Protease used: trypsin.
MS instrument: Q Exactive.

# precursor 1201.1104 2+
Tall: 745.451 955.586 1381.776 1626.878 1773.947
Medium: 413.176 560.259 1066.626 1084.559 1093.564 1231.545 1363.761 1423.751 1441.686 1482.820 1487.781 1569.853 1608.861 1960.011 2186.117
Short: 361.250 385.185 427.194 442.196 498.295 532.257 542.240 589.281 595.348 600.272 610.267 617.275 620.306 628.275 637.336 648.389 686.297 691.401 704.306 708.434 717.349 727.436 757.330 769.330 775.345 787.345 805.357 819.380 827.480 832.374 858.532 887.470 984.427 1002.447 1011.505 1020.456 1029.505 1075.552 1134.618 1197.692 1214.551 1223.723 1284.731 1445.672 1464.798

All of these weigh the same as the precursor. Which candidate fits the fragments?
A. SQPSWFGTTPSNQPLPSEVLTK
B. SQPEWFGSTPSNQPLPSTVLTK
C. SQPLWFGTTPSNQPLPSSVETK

The peptide is SQPEWFGSTPSNQPLPSTVLTK (B).

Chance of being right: 0.99
Assigned peaks: y3 (361.25), int PSNQ (427.19), b4 (442.20), int PSTVL (498.30), int PLPSTV (595.35), b5-H2O (610.27), int PEWFG (617.28), b5 (628.28), int PSNQPL (637.34), y6 (648.39), y13^2+ (691.40), int PEWFGS (704.31), y7-H2O (727.44), y7 (745.45), b6-H2O (757.33), b6 (775.35), b7 (832.37), y8 (858.53), y17^2+ (887.47), y9 (955.59), b9-H2O (1002.45), b9 (1020.46), y10-NH3 (1066.63), y20-H2O^2+ (1084.56), y20^2+ (1093.56), y11 (1197.69), y12 (1284.73), y13-H2O (1363.76), y13 (1381.78), y14-H2O (1464.80), y14 (1482.82), y15 (1569.85), y16-H2O (1608.86), y16 (1626.88), y17 (1773.95), y18 (1960.01), y20 (2186.12)